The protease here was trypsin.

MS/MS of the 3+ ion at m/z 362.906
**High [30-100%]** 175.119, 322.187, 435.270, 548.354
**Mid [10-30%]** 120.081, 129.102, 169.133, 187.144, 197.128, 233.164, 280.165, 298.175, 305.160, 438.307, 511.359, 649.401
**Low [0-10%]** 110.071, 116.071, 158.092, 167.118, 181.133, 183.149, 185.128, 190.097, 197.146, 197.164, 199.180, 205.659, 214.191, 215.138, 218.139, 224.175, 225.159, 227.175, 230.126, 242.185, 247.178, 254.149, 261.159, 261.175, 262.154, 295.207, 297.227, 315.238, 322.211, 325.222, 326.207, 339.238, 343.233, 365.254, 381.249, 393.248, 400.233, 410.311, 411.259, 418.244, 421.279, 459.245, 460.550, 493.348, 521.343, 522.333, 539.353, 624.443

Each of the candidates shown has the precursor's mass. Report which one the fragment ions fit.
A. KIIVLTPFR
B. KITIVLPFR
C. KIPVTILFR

Chosen: C (KIPVTILFR).

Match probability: 0.99
Ions assigned: 120.08 F immonium, 158.09 y1-NH3, 169.13 PV-CO internal, 175.12 y1, 187.14 TI-CO internal, 197.13 PV internal, 199.18 IL-CO internal, 214.19 a2, 215.14 TI internal, 218.14 y3++, 224.18 b2-H2O, 225.16 b2-NH3, 227.18 IL internal, 233.16 LF-CO internal, 242.19 b2, 261.16 LF internal, 261.18 b5-H2O++, 280.17 PVT-H2O internal, 298.18 PVT internal, 305.16 y2-NH3, 322.19 y2, 322.21 b3-NH3, 339.24 b3, 410.31 a4, 411.26 IPVT internal, 418.24 y3-NH3, 421.28 b4-NH3, 435.27 y3, 438.31 b4, 511.36 a5, 521.34 b5-H2O, 539.35 b5, 548.35 y4, 649.40 y5